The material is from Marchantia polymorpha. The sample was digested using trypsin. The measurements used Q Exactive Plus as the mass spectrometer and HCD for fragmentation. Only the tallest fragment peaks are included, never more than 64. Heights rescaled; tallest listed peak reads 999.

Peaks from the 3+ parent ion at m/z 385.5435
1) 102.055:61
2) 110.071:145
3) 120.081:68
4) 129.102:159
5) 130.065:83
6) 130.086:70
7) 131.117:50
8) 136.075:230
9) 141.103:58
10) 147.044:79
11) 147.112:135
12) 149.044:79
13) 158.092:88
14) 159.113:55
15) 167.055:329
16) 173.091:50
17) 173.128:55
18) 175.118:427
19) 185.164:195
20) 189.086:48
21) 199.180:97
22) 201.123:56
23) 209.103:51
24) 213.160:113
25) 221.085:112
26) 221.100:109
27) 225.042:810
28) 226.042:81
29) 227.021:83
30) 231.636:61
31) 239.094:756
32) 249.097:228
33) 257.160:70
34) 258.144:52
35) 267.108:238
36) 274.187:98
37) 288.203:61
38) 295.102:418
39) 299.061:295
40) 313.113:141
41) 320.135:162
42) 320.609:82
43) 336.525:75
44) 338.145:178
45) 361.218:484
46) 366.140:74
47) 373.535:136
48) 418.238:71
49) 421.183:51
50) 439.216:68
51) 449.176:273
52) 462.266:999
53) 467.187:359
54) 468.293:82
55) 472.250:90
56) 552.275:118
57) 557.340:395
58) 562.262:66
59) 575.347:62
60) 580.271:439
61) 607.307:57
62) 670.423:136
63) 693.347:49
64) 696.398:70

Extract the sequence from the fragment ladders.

Precursor neutral mass is 1153.609 Da (m/z 385.5435, charge state 3+).

y-ion series, C-terminus onward, starting at 19.018 (water plus a proton):
y1 175.118: +156.100 = R
y2 274.187: +99.069 = V
y3 361.218: +87.031 = S
y4 462.266: +101.048 = T
y5 575.347: +113.081 = L/I
From the final y ion to the whole peptide (MH+): 579.27 = a gap that this step does not resolve

b-ion series, N-terminus onward, starting at 1.007 (a proton):
b2 267.108: +266.101 = a gap that could be E + H
b3 338.145: +71.037 = A
b4 467.187: +129.042 = E
b5 580.271: +113.084 = L/I

The steps fix [266.101 Da]AELLTSVR, where a mass stands for residues that they leave open. Any L could be I.

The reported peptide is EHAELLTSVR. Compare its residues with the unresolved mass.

EH accounts for the 266.101 gap (calc. 266.102).
Calculated mass 1153.609 Da; observed 1153.609 Da.

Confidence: 0.99
Assignments: 175.118 is y1 +R; 274.187 is y2 +V; 361.218 is y3 +S; 462.266 is y4 +T; 231.636 is y4 2+; 575.347 is y5 +L; 267.108 is b2 +EH; 338.145 is b3 +A; 467.187 is b4 +E; 580.271 is b5 +L; 158.092 is y1-NH3; 257.160 is y2-NH3; 557.340 is y5-H2O; 670.423 is y6-H2O; 249.097 is b2-H2O; 320.135 is b3-H2O; 449.176 is b4-H2O; 562.262 is b5-H2O; 102.055 is a1; 552.275 is a5; 189.086 is TS internal; 209.103 is HA internal; 110.071 is imm(H)